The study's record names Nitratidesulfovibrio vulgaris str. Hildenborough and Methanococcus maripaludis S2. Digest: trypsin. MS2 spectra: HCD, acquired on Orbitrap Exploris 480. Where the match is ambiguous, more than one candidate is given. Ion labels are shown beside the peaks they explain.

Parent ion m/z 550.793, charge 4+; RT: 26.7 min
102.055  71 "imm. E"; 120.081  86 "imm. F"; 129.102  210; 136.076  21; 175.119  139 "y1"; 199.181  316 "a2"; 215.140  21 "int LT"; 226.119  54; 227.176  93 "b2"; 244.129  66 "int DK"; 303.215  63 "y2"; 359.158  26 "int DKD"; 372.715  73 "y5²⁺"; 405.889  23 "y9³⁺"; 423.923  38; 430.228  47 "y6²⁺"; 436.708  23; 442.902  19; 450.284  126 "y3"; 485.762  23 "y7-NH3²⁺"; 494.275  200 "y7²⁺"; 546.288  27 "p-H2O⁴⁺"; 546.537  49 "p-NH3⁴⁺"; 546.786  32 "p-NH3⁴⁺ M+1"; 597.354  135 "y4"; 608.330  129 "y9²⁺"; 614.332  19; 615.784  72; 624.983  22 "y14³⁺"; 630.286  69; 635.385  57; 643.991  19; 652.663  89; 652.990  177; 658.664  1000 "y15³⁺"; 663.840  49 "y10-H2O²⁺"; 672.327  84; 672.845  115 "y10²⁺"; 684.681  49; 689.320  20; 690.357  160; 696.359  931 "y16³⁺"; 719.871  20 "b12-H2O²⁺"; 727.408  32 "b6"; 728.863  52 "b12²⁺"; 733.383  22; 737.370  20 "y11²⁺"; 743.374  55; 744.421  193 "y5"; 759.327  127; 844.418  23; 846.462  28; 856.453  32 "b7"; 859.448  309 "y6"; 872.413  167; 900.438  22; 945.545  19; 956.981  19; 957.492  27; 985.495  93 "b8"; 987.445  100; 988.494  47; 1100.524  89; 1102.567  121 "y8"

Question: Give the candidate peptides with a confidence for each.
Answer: ILTRENEEIDKDFFFKR [high]

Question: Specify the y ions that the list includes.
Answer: y1, y2, y3, y4, y5, y6, y7, y8, y9, y10, y11, y14, y15 and y16.

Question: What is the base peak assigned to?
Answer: The peak at m/z 658.664 comes from y15³⁺, that is, the last 15 residues (TRENEEIDKDFFFKR), charge 3+.

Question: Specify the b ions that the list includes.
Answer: b2, b6, b7, b8 and b12.

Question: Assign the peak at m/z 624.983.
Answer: m/z 624.983 is labelled y14³⁺, which refers to the last 14 residues (RENEEIDKDFFFKR), charge 3+.